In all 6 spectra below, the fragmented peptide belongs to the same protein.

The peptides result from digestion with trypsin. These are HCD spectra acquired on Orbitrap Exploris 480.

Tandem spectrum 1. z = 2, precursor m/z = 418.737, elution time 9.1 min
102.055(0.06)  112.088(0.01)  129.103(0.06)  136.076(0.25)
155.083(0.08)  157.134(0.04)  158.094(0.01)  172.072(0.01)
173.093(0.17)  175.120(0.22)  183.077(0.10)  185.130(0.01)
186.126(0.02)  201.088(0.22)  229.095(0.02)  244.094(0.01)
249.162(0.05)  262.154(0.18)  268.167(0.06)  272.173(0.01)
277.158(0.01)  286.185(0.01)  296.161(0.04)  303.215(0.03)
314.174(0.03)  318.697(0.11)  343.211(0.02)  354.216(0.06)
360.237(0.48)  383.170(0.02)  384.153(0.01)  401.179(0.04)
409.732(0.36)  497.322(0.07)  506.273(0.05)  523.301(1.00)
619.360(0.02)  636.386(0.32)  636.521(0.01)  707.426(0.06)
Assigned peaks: 175.120 is y1+ +R, 303.215 is y2+ +K, 360.237 is y3+ +G, 523.301 is y4+ +Y, 262.154 is y4++, 636.386 is y5+ +I, 318.697 is y5++, 707.426 is y6+ +A, 354.216 is y6++, 201.088 is b2+ +EA, 314.174 is b3+ +I, 158.094 is y1-NH3+, 343.211 is y3-NH3+, 506.273 is y4-NH3+, 619.360 is y5-NH3+, 183.077 is b2-H2O+, 296.161 is b3-H2O+, 102.055 is a1+, 173.093 is a2+, 409.732 is precursor-H2O++, 157.134 is internal AI-CO, 185.130 is internal AI, 186.126 is internal GK, 249.162 is internal IY-CO, 277.158 is internal IY, 112.088 is Imm-R-NH3, 136.076 is Imm-Y
What it could be:
1) EAIYGKR: confident

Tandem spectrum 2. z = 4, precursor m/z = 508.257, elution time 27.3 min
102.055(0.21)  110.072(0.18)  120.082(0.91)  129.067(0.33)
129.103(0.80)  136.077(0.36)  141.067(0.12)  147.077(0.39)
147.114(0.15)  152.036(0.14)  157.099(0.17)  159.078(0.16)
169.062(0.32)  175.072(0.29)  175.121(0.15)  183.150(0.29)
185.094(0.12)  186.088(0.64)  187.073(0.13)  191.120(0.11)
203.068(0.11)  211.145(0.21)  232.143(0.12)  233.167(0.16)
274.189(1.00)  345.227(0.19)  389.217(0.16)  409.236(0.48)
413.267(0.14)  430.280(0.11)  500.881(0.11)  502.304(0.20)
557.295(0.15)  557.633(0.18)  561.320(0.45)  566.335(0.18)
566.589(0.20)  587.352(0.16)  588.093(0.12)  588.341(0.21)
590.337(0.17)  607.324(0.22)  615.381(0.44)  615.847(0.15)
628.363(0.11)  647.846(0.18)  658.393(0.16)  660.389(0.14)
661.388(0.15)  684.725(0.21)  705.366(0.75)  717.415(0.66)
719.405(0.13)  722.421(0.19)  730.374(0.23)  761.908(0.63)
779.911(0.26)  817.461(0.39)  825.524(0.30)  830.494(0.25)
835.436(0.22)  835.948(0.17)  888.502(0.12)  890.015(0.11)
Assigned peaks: 147.114 is y1+ +K, 587.352 is y6+, 658.393 is y7+ +A, 590.337 is y11++, 647.846 is y12++ +D, 705.366 is y13++ +D, 761.908 is y14++ +I, 835.436 is y15++ +F, 557.295 is y15+++, 175.072 is b2+ +SS, 129.103 is y1-H2O+, 147.077 is a2+, 110.072 is Imm-H, 120.082 is Imm-F, 557.633 is y15+++ 13C
What it could be:
1) SSDAFIDDDRIHAALANAK: confident

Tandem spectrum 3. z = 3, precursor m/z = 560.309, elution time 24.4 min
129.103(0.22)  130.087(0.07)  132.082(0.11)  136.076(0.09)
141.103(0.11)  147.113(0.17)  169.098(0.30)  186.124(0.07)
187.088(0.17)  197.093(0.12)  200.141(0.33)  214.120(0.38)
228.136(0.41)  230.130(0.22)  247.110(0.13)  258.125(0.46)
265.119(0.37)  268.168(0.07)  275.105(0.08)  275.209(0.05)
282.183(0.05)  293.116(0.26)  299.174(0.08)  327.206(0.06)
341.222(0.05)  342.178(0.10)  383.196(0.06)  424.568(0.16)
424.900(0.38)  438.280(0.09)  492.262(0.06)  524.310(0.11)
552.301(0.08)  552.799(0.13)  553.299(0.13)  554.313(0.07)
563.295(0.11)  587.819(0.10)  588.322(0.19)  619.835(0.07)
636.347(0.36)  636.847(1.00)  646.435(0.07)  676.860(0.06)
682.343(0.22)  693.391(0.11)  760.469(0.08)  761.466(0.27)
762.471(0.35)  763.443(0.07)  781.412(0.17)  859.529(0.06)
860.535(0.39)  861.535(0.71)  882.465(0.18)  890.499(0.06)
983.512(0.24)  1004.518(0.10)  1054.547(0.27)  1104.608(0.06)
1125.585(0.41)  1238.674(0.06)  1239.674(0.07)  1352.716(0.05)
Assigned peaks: 147.113 is y1+ +K, 275.209 is y2+ +K, 438.280 is y3+ +Y, 553.299 is y4+ +D, 682.343 is y5+ +E, 781.412 is y6+ +V, 882.465 is y7+ +T, 983.512 is y8+ +T, 492.262 is y8++, 1054.547 is y9+ +A, 1125.585 is y10+ +A, 563.295 is y10++, 1238.674 is y11+ +I, 619.835 is y11++, 1352.716 is y12+ +N, 676.860 is y12++, 214.120 is b2+ +VN, 327.206 is b3+ +I, 129.103 is y1-H2O+, 130.087 is y1-NH3+, 197.093 is b2-NH3+, 186.124 is a2+, 554.313 is precursor-H2O+++, 299.174 is internal NIA, 341.222 is internal INI, 342.178 is internal NIN, 136.076 is Imm-Y, 1239.674 is y11+ 13C
What it could be:
1) VNINIAATTVEDYKK: confident

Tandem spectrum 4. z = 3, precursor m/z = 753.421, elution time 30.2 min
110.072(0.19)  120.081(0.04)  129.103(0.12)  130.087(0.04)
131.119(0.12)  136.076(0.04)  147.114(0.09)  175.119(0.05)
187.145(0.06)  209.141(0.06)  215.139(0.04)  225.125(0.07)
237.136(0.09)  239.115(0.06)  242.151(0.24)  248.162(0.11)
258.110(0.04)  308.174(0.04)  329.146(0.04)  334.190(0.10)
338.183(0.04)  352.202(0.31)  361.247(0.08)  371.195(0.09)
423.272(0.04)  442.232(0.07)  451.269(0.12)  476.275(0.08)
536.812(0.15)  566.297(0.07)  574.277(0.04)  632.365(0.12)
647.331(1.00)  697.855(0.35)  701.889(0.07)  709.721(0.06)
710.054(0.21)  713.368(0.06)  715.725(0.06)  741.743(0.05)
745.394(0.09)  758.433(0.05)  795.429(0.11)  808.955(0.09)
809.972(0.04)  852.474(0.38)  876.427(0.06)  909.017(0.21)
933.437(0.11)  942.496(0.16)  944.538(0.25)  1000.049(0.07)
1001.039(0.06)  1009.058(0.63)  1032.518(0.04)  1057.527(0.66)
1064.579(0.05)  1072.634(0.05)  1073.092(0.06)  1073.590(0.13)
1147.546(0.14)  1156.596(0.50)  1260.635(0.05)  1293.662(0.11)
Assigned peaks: 175.119 is y1+ +R, 536.812 is y9++, 701.889 is y12++ +SKD, 758.433 is y13++ +I, 808.955 is y14++ +T, 852.474 is y15++ +S, 909.017 is y16++ +L, 944.538 is y17++ +A, 1009.058 is y18++ +E, 1073.092 is y19++ +Q, 715.725 is y19+++, 242.151 is b2+ +IQ, 371.195 is b3+ +E, 442.232 is b4+ +A, 1000.049 is y18-H2O++, 1064.579 is y19-NH3++, 225.125 is b2-NH3+, 329.146 is internal QEA, 1073.590 is y19++ 13C
What it could be:
1) IQEALSTISKDGIRDLTIER: confident
Likely co-fragmented peptide: ITHVDFYGVDLTK, 2+, precursor 754.40. Ions: 147.114 is y1+, 215.139 is b2+, 248.162 is y2+, 352.202 is b3+, 361.247 is y3+, 451.269 is b4+, 476.275 is y4+, 566.297 is b5+, 632.365 is y6+, 713.368 is b6+, 795.429 is y7+, 876.427 is b7+, 942.496 is y8+, 1032.518 is b9+, 1057.527 is y9+, 1147.546 is b10+, 1156.596 is y10+, 1260.635 is b11+, 1293.662 is y11+

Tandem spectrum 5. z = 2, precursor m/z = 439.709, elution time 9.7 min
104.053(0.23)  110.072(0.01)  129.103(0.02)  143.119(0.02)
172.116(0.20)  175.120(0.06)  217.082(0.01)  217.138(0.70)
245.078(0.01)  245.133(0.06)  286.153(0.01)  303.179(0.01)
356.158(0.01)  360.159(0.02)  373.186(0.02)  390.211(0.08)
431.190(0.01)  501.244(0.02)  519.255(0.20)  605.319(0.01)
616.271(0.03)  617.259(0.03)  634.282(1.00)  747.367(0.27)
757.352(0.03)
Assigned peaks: 175.120 is y1+ +R, 303.179 is y2+ +Q, 390.211 is y3+ +S, 519.255 is y4+ +E, 634.282 is y5+ +D, 747.367 is y6+ +I, 245.133 is b2+ +MI, 360.159 is b3+ +D, 286.153 is y2-NH3+, 373.186 is y3-NH3+, 501.244 is y4-H2O+, 616.271 is y5-H2O+, 617.259 is y5-NH3+, 217.138 is a2+, 431.190 is precursor-NH3++, 217.082 is internal ES, 245.078 is internal DE, 104.053 is Imm-M
What it could be:
1) MIDESQR: confident

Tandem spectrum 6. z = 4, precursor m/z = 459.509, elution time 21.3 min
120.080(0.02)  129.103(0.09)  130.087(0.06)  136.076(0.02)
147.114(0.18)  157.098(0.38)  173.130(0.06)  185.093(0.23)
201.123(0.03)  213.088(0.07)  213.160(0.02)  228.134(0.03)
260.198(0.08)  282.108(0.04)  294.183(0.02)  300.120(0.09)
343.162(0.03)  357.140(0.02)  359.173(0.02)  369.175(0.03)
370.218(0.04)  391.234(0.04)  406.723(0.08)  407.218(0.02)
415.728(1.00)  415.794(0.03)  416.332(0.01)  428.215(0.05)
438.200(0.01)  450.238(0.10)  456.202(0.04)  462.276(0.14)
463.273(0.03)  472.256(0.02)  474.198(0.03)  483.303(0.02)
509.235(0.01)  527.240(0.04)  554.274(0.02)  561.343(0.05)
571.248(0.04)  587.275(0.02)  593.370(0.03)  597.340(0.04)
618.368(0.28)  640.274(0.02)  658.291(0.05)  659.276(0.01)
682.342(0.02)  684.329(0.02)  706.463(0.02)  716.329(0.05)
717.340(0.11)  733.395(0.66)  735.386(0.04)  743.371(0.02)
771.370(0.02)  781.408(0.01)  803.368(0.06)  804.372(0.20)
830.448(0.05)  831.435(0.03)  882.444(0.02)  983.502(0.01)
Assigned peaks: 147.114 is y1+ +K, 682.342 is y5+, 781.408 is y6+ +V, 882.444 is y7+ +T, 983.502 is y8+ +T, 733.395 is y13++, 370.218 is b3+ +RVN, 483.303 is b4+ +I, 597.340 is b5+ +N, 391.234 is b7++ +IA, 129.103 is y1-H2O+, 130.087 is y1-NH3+, 831.435 is y15-NH3++, 120.080 is b2-NH3++, 136.076 is Imm-Y
What it could be:
1) RVNINIAATTVEDYKK: confident

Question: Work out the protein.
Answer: [FeFe] hydrogenase H-cluster radical SAM maturase HydG (C3Y92_05405, A0A4P6HZ97, Solidesulfovibrio carbinolicus).

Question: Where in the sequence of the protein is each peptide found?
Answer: MIDESQR (1-7), SSDAFIDDDRIHAALANAK (8-26), EAIYGKR (77-83), RVNINIAATTVEDYKK (172-187), VNINIAATTVEDYKK (173-187), IQEALSTISKDGIRDLTIER (446-465).

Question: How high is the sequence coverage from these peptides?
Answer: Coverage: 69 of 478 residues, 14%.